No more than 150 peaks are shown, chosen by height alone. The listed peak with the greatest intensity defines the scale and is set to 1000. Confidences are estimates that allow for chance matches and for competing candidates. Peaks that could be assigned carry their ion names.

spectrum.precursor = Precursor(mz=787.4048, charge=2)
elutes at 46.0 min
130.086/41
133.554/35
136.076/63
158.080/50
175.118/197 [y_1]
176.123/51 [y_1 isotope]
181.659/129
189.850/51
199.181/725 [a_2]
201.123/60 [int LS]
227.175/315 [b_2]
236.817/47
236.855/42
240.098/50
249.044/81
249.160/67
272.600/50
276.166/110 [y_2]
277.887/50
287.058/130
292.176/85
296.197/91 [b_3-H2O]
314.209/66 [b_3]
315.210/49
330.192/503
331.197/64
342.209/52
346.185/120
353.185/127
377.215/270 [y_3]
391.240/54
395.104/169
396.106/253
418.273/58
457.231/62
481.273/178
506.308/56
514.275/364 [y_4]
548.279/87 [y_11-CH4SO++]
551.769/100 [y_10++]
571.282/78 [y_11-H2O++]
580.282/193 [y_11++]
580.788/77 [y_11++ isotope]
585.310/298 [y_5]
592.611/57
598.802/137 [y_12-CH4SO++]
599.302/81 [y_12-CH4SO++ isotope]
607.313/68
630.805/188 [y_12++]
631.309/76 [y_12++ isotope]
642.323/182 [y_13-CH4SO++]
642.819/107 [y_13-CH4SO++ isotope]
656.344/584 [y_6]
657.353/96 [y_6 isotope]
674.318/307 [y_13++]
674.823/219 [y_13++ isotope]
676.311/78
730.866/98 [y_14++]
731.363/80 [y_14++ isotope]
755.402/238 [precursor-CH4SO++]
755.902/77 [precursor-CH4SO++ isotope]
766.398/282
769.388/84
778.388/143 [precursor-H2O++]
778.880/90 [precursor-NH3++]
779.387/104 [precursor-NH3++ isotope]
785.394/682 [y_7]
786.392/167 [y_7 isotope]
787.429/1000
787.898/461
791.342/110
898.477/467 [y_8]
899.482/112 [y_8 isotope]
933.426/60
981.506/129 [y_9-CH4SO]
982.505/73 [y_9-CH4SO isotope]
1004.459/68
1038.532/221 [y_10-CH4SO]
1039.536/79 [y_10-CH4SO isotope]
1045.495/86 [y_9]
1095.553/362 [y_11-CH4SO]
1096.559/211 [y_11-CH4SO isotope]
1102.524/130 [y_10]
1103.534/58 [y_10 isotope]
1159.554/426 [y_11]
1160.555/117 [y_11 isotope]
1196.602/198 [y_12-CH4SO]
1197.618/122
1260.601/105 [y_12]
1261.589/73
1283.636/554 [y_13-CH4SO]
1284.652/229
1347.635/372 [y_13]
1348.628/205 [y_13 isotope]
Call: ILSTGGM[Oxidation]LEAAHTTR - high, 99%
Modified residues: oxidation on M7
Elemental formula: C65H112N20O23S
Precursor mass error: +1.3 ppm
Cleavages seen: 14 of 14
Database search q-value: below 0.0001
Precursor neutral mass: 1572.795 Da

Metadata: Sample origin: Mycobacterium tuberculosis H37Rv. enzyme=trypsin. Recorded on Orbitrap Eclipse.